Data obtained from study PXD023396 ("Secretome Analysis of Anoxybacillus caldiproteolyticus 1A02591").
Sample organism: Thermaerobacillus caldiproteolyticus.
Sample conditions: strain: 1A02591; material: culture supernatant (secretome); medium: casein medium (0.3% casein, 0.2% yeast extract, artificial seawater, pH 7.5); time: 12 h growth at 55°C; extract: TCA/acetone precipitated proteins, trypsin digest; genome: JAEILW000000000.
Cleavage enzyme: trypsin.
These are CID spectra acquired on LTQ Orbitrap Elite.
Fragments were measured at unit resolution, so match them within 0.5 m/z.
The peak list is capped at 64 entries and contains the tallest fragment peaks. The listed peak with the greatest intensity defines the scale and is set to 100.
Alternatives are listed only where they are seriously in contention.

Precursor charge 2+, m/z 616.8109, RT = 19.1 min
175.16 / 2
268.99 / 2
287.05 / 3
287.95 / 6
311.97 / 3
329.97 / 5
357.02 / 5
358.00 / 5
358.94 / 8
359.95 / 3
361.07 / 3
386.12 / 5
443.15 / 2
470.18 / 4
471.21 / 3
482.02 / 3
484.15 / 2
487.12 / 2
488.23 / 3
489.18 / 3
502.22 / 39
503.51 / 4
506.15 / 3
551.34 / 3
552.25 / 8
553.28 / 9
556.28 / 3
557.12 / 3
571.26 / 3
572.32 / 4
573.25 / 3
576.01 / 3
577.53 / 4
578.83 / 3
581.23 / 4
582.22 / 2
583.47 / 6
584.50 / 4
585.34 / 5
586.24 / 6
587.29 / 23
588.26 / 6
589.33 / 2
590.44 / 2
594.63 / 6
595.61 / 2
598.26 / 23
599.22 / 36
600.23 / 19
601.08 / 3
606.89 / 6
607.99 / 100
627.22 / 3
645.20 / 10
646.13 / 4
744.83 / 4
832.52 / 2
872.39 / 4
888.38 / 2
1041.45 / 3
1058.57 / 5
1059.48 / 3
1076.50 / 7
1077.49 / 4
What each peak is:
y(1) +R	175.16
y(9)	1076.50
b(4)	502.22
b(7) +NQQ	872.39
b(4)-18	484.15
b(5)-18	598.26
b(9)-17	1041.45
b(5)-17 or y(5)-18	599.22
precursor-18^2	607.99
y(9) iso1	1077.49
Match: RPFTNQQGER
Match confidence: secure, 99%
Modifications: none
Molecular formula: C51H81N19O17
Error: +1.2 ppm
Bond coverage: 4 of 9
From protein: Single-stranded DNA-binding protein (HNR31_001118, A0A7V9Z5J9)
Residues: 35-44
Species: Thermaerobacillus caldiproteolyticus
Cleavage: one end was not made by the enzyme
Order not fixed by the main ion series: P2-T4, N5-Q7, G8-E9